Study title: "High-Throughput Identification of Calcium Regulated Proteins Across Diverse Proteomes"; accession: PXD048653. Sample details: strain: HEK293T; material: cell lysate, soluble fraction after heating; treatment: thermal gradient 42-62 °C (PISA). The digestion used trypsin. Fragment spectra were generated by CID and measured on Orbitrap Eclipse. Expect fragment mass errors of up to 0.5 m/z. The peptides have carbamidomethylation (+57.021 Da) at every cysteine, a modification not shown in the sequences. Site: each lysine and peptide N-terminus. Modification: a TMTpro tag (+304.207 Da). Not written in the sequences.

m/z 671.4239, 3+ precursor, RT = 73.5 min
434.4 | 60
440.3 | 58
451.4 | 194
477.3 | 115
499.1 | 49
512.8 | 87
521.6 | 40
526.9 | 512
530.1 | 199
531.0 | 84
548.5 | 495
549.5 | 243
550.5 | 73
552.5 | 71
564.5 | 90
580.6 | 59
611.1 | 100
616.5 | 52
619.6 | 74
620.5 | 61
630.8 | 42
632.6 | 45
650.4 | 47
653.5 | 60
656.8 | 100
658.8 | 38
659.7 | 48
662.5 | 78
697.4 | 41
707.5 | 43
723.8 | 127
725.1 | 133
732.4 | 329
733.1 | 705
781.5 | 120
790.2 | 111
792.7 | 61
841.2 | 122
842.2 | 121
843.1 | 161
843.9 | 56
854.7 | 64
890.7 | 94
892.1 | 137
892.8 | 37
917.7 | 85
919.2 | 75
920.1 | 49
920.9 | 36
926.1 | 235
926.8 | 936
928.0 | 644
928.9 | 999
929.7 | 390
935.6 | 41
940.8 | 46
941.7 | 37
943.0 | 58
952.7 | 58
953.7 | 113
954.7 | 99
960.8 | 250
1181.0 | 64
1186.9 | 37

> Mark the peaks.
451.4,y1 +K
564.5,y2 +L
792.7,y4 +DL
960.8,y6 +PA
790.2,y9^2 +SKV
953.7,b3 +ESK
477.3,b3^2
526.9,b4^2 +V
611.1,b6^2 +PA
725.1,b8^2 +DL
935.6,b3-H2O

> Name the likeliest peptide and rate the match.
1. ESKVPADLLK | almost certain, 99%

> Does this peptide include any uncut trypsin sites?
Missed sites: 1, after K3.

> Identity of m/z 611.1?
m/z 611.1 represents b6^2, namely the first 6 residues (ESKVPA), charge 2+.

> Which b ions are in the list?
b3, b4, b6 and b8.

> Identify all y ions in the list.
y1, y2, y4, y6 and y9.